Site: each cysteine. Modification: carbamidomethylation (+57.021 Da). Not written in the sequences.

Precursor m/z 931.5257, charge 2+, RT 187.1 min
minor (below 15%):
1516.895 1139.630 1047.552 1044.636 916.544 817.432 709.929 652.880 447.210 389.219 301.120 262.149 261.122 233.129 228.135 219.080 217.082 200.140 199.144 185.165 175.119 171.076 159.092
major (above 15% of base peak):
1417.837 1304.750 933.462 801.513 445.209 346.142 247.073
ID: DMVVIPYKDSLLLLSR 99%
Modifications: none | Molecular formula: C85H144N20O24S | Monoisotopic mass: 1861.0383 Da | Error: -0.8 ppm | Intensity explained: 86% | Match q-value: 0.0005 | Precursor neutral mass: 1861.037 Da
Matched peaks: 175.119 -> y1, 262.149 -> y2, 801.513 -> y7, 916.544 -> y8, 1044.636 -> y9, 1304.750 -> y11, 652.880 -> y11++, 1417.837 -> y12, 1516.895 -> y13, 247.073 -> b2, 346.142 -> b3, 445.209 -> b4, 219.080 -> a2, 199.144 -> int. VV, 233.129 -> int. PY-CO, 261.122 -> int. PY, 389.219 -> int. PYK

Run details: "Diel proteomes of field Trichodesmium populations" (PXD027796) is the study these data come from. Sample conditions: organism: Trichodesmium; material: colonies of mixed morphology; setting: open ocean surface, subtropical Atlantic; extract: SDS protein extract, tryptic digest. Proteins were proteolysed with trypsin. The measurements were made on Q Exactive HF.